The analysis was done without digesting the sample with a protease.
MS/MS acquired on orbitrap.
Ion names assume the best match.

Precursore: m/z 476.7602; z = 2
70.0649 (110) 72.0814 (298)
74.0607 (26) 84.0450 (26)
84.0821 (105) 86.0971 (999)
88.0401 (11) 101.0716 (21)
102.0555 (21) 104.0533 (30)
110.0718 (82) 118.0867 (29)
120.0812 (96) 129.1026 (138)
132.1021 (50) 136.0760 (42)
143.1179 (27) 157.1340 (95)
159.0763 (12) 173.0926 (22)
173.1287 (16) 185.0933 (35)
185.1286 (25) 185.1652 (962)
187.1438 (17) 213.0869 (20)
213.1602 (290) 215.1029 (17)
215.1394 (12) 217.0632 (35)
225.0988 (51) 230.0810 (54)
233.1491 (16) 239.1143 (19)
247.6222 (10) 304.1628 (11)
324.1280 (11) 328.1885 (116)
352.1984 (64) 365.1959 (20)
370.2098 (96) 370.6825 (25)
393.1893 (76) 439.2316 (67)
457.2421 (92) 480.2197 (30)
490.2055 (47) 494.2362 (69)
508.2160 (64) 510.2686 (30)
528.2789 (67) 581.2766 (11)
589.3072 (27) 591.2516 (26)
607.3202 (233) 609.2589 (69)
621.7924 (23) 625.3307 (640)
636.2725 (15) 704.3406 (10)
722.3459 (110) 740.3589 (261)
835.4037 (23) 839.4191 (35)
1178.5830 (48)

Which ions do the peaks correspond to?
70.0649 -> imm(P) | 72.0814 -> imm(V) | 74.0607 -> imm(T) | 86.0971 -> imm(L/I) | 88.0401 -> imm(D) | 110.0718 -> imm(H) | 132.1021 -> y1+ | 159.0763 -> int AS | 185.0933 -> int DP-CO | 185.1652 -> a2+ | 213.0869 -> int DP | 213.1602 -> b2+ | 215.1029 -> int VD | 215.1394 -> y2-H2O+ | 225.0988 -> int SH | 233.1491 -> y2+ | 239.1143 -> int HT | 304.1628 -> y6-H2O++ | 328.1885 -> b3+ | 352.1984 -> y3-H2O+ | 370.2098 -> y3+ | 370.6825 -> y7++ | 393.1893 -> int PASH | 439.2316 -> y4-H2O+ | 457.2421 -> y4+ | 494.2362 -> int PASHT | 510.2686 -> y5-H2O+ | 528.2789 -> y5+ | 607.3202 -> y6-H2O+ | 625.3307 -> y6+ | 722.3459 -> y7-H2O+ | 740.3589 -> y7+ | 839.4191 -> y8+

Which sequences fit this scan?
LVDPASHTL - very high

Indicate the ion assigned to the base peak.
The signal at m/z 86.0971 corresponds to imm(L/I), namely the immonium ion of leucine or isoleucine.

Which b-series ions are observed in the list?
b2 and b3.

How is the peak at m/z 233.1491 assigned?
m/z 233.1491 is due to y2+, that is, the last 2 residues (TL), charge 1+.

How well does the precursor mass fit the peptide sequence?
Theory gives m/z 476.7585; the error is then +3.5 ppm.